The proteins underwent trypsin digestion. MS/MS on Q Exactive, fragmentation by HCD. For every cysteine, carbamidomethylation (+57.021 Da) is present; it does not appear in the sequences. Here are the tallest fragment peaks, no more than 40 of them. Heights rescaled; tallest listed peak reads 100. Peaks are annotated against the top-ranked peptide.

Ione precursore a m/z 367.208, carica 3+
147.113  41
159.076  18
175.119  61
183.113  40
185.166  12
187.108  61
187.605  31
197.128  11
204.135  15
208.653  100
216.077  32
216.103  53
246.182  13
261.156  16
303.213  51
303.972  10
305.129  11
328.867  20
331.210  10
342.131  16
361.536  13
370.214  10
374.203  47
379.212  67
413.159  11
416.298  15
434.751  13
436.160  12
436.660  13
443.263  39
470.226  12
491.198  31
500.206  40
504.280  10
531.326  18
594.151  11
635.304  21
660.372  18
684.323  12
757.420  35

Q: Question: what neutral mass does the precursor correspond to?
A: 1098.602 Da, found by subtracting 1.00728 from the m/z and multiplying the difference by 3.

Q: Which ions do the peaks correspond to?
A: y1 175.119 | a2 187.108 | y3^2 208.653 | y2 303.213 | y8^3 328.867 | internal-PED 342.131 | precursor-NH3^3 361.536 | y6-H2O^2 370.214 | y6^2 379.212 | y3 416.298 | y7-NH3^2 434.751 | y7^2 443.263 | internal-KPED 470.226 | y4 531.326 | y5 660.372 | b6 684.323 | y6 757.420

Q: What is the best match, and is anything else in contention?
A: DVKPEDIKR
ID confidence: almost certain, 99%
Competing matches: none found